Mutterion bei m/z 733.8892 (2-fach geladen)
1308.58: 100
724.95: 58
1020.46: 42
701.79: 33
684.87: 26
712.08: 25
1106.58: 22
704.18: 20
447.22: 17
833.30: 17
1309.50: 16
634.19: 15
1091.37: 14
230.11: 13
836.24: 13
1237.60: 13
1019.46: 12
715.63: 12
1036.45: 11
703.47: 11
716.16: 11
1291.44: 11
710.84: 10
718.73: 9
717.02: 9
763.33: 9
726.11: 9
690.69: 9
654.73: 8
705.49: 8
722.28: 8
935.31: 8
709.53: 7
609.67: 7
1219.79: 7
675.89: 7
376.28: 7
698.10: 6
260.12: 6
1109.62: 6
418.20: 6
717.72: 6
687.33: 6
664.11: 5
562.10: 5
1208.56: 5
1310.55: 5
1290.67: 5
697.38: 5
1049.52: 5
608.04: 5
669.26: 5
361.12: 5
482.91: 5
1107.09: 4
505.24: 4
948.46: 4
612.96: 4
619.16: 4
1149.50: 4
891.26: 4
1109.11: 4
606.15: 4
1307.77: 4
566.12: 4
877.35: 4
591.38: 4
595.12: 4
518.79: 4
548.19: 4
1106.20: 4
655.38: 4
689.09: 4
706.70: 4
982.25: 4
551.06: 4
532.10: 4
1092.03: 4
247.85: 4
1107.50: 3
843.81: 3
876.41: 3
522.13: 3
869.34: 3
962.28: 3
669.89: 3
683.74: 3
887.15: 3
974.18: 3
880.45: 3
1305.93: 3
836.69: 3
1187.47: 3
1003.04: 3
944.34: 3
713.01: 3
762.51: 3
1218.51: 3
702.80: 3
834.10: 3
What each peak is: 376.28 [y1 +K(+229.16)], 447.22 [y2 +A], 704.18 [y4 +QE], 833.30 [y5 +E], 962.28 [y6 +E], 1049.52 [y7 +S], 1106.58 [y8 +G], 361.12 [b1 +(+229.16)-M], 418.20 [b2 +G], 505.24 [b3 +S], 634.19 [b4 +E], 763.33 [b5 +E], 891.26 [b6 +Q], 1020.46 [b7 +E], 1091.37 [b8 +A], 687.33 [y4-NH3], 944.34 [y6-H2O], 724.95 [precursor-H2O++], 834.10 [y5 M+1]
Ranked matches: {"(+229.16)-MGSEEQEAK(+229.16)": "99%"}
Calculated monoisotopic mass: 1465.7488 Da
Share of listed intensity explained: 29%
Bond coverage: 8 of 8
Observed mass: 1465.764 Da
Cleavage: one end was not made by the enzyme
Residues the ladder does not order: none

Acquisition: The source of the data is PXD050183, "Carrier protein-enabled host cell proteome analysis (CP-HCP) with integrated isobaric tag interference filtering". Organism of origin: Escherichia coli. Recorded for this sample: strain: DH5-alpha; material: cell lysate digest; medium: LB broth. Digestion: trypsin. Fragmentation by CID; spectra measured on Orbitrap Fusion. Fragment m/z values are accurate only to about 0.5.